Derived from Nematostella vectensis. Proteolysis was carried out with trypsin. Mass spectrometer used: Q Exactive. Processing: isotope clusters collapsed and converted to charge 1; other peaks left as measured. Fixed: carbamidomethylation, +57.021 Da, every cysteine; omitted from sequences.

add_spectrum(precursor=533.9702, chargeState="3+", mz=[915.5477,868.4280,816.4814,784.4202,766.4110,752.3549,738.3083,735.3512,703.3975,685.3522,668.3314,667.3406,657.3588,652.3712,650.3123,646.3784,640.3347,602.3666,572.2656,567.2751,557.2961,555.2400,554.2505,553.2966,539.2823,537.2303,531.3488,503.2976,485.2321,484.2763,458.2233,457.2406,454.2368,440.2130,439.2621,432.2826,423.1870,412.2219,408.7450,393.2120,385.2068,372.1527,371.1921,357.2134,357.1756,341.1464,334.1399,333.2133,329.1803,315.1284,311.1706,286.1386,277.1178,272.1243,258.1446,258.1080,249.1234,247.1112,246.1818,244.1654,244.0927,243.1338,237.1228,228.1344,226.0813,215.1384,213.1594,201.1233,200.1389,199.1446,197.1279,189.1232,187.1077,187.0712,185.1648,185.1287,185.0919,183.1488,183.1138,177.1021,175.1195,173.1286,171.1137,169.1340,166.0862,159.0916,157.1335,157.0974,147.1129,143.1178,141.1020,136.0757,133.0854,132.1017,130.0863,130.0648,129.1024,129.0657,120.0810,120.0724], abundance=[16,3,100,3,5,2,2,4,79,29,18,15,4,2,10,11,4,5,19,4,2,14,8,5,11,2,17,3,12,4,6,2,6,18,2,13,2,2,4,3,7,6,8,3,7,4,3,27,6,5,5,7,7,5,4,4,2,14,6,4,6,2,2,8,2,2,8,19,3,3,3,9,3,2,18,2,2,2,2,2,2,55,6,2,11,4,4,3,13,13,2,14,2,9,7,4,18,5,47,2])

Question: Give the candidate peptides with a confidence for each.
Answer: TVGAENLVIGDVVSVK
Chance of being right: 0.99
Also possible: n/a

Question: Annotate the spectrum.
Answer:
* 129.0657 = internal GA
* 129.1024 = y1-H2O
* 130.0863 = y1-NH3
* 143.1178 = internal IG-CO
* 147.1129 = y1
* 157.0974 = internal VG
* 171.1137 = internal IG
* 173.1286 = a2
* 183.1138 = b2-H2O
* 185.1648 = internal LV-CO
* 187.1077 = internal VS
* 199.1446 = internal VV
* 200.1389 = internal NL-CO
* 201.1233 = b2
* 213.1594 = internal LV
* 226.0813 = internal EN-H2O
* 228.1344 = internal NL
* 244.0927 = internal EN
* 246.1818 = y2
* 258.1080 = internal GAE
* 258.1446 = b3
* 272.1243 = internal GDV
* 286.1386 = internal IGD
* 311.1706 = b4-H2O
* 315.1284 = internal AEN
* 329.1803 = b4
* 333.2133 = y3
* 357.1756 = internal ENL
* 371.1921 = internal GDVV
* 372.1527 = internal GAEN
* 385.2068 = internal VIGD
* 408.7450 = y8 2+
* 432.2826 = y4
* 440.2130 = b5-H2O
* 458.2233 = b5
* 531.3488 = y5
* 554.2505 = b6-H2O
* 555.2400 = b6-NH3
* 572.2656 = b6
* 646.3784 = y6
* 657.3588 = a7
* 667.3406 = b7-H2O
* 668.3314 = b7-NH3
* 685.3522 = b7
* 703.3975 = y7
* 766.4110 = b8-H2O
* 784.4202 = b8
* 816.4814 = y8
* 915.5477 = y9

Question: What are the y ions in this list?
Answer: y1, y2, y3, y4, y5, y6, y7, y8 and y9.

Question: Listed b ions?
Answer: b2, b3, b4, b5, b6, b7 and b8.

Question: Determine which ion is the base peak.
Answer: The signal at m/z 816.4814 corresponds to y8, namely the last 8 residues (IGDVVSVK), charge 1+.